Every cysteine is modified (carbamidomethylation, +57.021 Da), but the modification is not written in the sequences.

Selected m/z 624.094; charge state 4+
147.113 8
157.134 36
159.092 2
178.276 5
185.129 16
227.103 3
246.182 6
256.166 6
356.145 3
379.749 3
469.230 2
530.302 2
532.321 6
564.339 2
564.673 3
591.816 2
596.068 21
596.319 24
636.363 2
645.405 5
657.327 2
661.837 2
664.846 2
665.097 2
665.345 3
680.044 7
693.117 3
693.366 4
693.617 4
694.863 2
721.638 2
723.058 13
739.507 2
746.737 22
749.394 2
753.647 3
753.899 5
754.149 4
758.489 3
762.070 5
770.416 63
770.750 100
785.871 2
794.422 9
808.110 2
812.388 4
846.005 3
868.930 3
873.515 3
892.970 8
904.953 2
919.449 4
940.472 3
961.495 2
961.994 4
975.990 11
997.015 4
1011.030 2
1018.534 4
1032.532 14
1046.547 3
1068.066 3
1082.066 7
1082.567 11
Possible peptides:
1) ALAAEMTDYFSRRLEPLGIIVK - confident
Modified residues: none
Formula: C113H185N29O32S
Theoretical neutral mass: 2492.3461 Da
Explained intensity: 57%
Bond coverage: 10 of 21
Protein's organism: Homo sapiens
Neutral mass: 2492.347 Da
Residues the ladder does not order: T7-D8, Y9-E15, P16-I20
Peak annotations: 770.750 is y20^3 iso1 | 770.416 is y20^3 | 157.134 is a2 | 746.737 is y19^3 | 185.129 is b2 | 723.058 is y18^3 | 147.113 is y1 | 680.044 is y17^3 | 246.182 is y2 | 256.166 is b3 | 846.005 is y14^2 | 868.930 is b15-18^2 | 564.673 is y14^3 iso1 | 739.507 is y7 | 636.363 is y16^3 | 808.110 is y21^3 | 564.339 is y14^3
Looks chimeric with: IPEELKPWLVDDWDLITRQK/4 at m/z 624.34, with 469.230 is b4 | 532.321 is y4 | 645.405 is y5 | 758.489 is y6 | 873.515 is y7

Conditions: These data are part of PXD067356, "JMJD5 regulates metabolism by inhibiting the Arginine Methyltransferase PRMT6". Species in the dataset: Homo sapiens and Mus musculus. The sample: genotype: JMJD5 wild type. enzyme=trypsin. Instrument: Orbitrap Fusion Lumos; fragmentation: HCD.